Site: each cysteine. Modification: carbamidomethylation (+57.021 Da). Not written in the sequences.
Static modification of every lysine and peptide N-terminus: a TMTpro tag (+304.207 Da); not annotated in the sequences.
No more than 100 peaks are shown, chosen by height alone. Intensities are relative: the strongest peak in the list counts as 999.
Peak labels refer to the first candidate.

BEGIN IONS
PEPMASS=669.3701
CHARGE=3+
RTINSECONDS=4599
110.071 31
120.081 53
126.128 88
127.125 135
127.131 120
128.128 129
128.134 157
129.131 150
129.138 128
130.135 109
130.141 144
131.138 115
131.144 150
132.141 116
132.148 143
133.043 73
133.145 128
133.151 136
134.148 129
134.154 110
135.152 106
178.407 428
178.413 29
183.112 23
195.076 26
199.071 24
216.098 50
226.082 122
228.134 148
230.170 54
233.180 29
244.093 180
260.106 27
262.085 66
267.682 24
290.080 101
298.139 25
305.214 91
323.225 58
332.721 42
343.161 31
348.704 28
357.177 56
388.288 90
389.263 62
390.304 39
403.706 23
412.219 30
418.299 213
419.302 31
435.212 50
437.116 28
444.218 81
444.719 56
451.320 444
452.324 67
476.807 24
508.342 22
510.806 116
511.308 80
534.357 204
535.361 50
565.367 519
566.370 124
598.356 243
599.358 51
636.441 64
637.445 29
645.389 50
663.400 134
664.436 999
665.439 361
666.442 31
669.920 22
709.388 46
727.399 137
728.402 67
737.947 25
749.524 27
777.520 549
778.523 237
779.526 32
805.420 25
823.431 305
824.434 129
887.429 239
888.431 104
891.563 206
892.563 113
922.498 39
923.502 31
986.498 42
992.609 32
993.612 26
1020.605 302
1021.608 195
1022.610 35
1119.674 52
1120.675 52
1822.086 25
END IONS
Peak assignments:
120.081 imm(F)
126.128 tag reporter
127.125 tag reporter
127.131 tag reporter
128.128 tag reporter
128.134 tag reporter
129.131 tag reporter
129.138 tag reporter
130.135 tag reporter
130.141 tag reporter
131.138 tag reporter
131.144 tag reporter
132.141 tag reporter
132.148 tag reporter
133.043 imm(C(cam))
133.145 tag reporter
133.151 tag reporter
134.148 tag reporter
134.154 tag reporter
135.152 tag reporter
216.098 NE-CO internal
226.082 NE-H2O internal
228.134 IN internal
244.093 NE internal
260.106 VC internal
262.085 CE-CO internal
290.080 CE internal
305.214 cleaved tag
343.161 NEV internal
357.177 INE internal
390.304 a1
412.219 y4-CH4SO++
418.299 b1
419.302 b1 13C
435.212 y4-H2O++
437.116 CEM(ox) internal
444.218 y4++
444.719 y4++ 13C
451.320 y1
452.324 y1 13C
534.357 y2-CH4SO
535.361 y2-CH4SO 13C
565.367 b2
566.370 b2 13C
598.356 y2
599.358 y2 13C
636.441 a3
637.445 a3 13C
663.400 y3-CH4SO
664.436 b3
665.439 b3 13C
666.442 b3 13C2
709.388 y3-H2O
727.399 y3
728.402 y3 13C
749.524 a4
777.520 b4
778.523 b4 13C
779.526 b4 13C2
823.431 y4-CH4SO
824.434 y4-CH4SO 13C
887.429 y4
888.431 y4 13C
891.563 b5
892.563 b5 13C
922.498 y5-CH4SO
923.502 y5-CH4SO 13C
986.498 y5
992.609 a6
993.612 a6 13C
1020.605 b6
1021.608 b6 13C
1022.610 b6 13C2
1119.674 b7
1120.675 b7 13C
Putative peptide: LFVINEVCEM(ox)K (very strong)
Precursor error: +0.6 ppm | Share of listed intensity explained: 88% | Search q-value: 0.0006

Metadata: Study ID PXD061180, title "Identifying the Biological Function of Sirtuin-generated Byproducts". Organism(s): Homo sapiens. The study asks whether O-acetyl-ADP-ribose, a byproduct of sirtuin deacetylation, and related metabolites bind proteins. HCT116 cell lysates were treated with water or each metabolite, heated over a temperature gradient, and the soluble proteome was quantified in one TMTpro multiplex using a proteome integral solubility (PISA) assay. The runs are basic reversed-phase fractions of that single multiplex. Sample details: strain: HCT116; material: cell lysate; extract: soluble fraction after 48-58 °C heat gradient; multiplexed treatments: water control, O-acetyl-ADP-ribose, ADP-ribose, nicotinamide, NAD, AMP (1 mM each). Proteins were proteolysed with trypsin. Fragmentation was carried out by HCD, with Orbitrap Fusion Lumos as the instrument.